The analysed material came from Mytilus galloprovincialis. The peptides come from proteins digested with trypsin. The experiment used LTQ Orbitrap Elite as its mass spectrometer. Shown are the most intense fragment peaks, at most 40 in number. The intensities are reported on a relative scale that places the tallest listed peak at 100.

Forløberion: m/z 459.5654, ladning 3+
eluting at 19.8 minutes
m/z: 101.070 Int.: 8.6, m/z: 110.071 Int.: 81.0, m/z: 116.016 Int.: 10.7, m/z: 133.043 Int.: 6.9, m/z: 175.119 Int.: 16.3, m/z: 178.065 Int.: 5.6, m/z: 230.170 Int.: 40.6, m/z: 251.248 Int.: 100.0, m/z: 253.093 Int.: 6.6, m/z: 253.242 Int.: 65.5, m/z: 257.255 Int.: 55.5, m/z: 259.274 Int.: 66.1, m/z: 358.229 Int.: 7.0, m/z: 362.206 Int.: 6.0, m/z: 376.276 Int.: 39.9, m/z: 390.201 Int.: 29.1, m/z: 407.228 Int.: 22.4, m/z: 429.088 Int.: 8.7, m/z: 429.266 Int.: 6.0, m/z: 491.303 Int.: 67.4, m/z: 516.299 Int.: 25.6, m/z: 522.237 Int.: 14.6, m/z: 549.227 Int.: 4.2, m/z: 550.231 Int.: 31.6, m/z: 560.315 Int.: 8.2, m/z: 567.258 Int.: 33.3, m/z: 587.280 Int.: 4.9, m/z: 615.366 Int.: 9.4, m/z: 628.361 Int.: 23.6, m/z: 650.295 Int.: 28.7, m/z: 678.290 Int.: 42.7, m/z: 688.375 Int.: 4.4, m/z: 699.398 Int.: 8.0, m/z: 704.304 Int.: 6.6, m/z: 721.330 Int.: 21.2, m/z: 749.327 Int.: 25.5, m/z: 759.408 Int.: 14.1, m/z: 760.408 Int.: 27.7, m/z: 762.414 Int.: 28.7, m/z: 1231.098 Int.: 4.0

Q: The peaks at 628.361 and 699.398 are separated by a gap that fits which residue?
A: The step is 71.037; alanine (A) has residue mass 71.037 and matches it.

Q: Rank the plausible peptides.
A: [TMT6plex]-C[Carbamidomethyl]C[Carbamidomethyl]QAHDK[TMT6plex]
Estimated confidence: secure, 99%
Alternative assignments: none close

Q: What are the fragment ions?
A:
101.070,immonium Q
110.071,immonium H
133.043,immonium C(cam)
230.170,intact tag
362.206,a1
376.276,y1
390.201,b1
491.303,y2
522.237,a2
550.231,b2
628.361,y3
650.295,a3
678.290,b3
699.398,y4
721.330,a4
749.327,b4

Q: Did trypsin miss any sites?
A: No missed sites.

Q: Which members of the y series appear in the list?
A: y1, y2, y3 and y4.